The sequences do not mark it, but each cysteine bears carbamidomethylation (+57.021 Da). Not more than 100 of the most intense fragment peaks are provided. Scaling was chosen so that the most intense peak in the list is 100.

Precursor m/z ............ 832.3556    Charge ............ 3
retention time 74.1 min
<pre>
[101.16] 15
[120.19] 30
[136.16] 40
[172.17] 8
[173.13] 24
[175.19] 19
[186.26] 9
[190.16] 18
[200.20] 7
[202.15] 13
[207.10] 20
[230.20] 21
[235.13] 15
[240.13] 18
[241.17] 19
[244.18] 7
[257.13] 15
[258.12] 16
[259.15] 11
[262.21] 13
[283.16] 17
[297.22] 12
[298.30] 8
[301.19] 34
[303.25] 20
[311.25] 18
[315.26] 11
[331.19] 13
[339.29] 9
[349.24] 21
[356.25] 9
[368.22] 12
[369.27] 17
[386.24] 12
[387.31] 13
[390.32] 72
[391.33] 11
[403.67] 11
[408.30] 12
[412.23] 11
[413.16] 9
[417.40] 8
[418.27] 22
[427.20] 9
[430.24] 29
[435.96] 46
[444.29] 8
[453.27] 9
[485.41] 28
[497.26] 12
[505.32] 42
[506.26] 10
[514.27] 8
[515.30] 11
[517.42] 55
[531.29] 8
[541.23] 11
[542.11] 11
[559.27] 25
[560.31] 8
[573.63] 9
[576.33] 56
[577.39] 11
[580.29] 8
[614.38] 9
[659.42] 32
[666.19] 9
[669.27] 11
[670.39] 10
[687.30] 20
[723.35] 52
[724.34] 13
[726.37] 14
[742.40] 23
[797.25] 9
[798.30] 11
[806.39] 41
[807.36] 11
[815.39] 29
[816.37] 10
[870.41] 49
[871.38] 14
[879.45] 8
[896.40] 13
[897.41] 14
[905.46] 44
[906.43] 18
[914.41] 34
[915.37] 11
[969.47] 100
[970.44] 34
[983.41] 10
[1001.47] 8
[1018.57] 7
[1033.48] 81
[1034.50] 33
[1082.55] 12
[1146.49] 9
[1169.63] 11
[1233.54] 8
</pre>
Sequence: DGQEEQQVSFNSIYM[+15.9949]M[+15.9949]ADSGAR
P(correct): 99%
Mass error: +2.9 ppm
Share of listed intensity explained: 51%
Bond coverage: 18 of 21
Stretches of unproven order: D1-G2, F10-N11, G20-A21
Peak labels:
120.19: immonium F
136.16: immonium Y
173.13: b(2)
175.19: y(1)
244.18: y(5)-H2O++
283.16: b(3)-H2O
301.19: b(3)
303.25: y(3)
390.32: y(4)
391.33: y(4) isotope
412.23: b(4)-H2O
430.24: b(4)
435.96: y(8)++
505.32: y(5)
506.26: y(5) isotope
517.42: y(9)++
531.29: a(5)
541.23: b(5)-H2O
559.27: b(5)
560.31: b(5) isotope
576.33: y(6)
577.39: y(6) isotope
669.27: b(6)-H2O
687.30: b(6)
723.35: y(7)
724.34: y(7) isotope
815.39: b(7)
816.37: b(7) isotope
870.41: y(8)
871.38: y(8) isotope
896.40: b(8)-H2O
897.41: b(8)-NH3
914.41: b(8)
915.37: b(8) isotope
1001.47: b(9)
1033.48: y(9)
1034.50: y(9) isotope
1146.49: y(10)
1233.54: y(11)

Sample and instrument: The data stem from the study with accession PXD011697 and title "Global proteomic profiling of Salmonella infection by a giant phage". This sample is of Salmonella phage SPN3US origin. Sample conditions: material: cells; medium: M9CA medium with glucose. The proteins had been digested by trypsin. For these measurements the instrument was Orbitrap Fusion Lumos. Fragment tolerance: 0.5 m/z.